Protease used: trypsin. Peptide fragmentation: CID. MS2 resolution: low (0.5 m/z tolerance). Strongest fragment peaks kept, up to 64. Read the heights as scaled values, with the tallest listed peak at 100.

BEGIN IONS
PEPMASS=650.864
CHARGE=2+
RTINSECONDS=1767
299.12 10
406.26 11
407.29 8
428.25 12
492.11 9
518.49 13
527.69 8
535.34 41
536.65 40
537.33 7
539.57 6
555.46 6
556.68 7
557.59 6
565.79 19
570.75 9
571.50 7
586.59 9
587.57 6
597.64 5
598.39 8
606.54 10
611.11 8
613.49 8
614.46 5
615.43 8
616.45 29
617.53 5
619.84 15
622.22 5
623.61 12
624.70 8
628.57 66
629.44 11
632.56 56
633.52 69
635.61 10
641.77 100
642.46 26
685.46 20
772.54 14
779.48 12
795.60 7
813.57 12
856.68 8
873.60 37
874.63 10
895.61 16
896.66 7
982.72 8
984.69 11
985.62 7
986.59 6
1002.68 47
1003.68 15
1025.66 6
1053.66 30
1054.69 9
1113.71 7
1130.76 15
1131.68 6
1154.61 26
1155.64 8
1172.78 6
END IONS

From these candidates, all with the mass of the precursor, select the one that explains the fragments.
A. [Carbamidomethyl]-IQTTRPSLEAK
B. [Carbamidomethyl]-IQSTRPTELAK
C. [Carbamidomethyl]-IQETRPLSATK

Choice C ([Carbamidomethyl]-IQETRPLSATK). Looking at matched b and y ions, we get 5 for A, 6 for B and 16 for C.

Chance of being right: 0.85
Identified fragments:
- b2, 299.12
- y4, 406.26
- b3, 428.25
- y10 2+, 565.79
- y6-H2O, 598.39
- y6, 616.45
- y6 iso1, 617.53
- precursor-H2O 2+, 641.77
- b5, 685.46
- y7, 772.54
- y8-NH3, 856.68
- y8, 873.60
- y8 iso1, 874.63
- b7, 895.61
- b7 iso1, 896.66
- b8, 982.72
- y9, 1002.68
- y9 iso1, 1003.68
- a9, 1025.66
- b9, 1053.66
- b9 iso1, 1054.69
- y10-NH3, 1113.71
- y10, 1130.76
- y10 iso1, 1131.68
- b10, 1154.61
- b10 iso1, 1155.64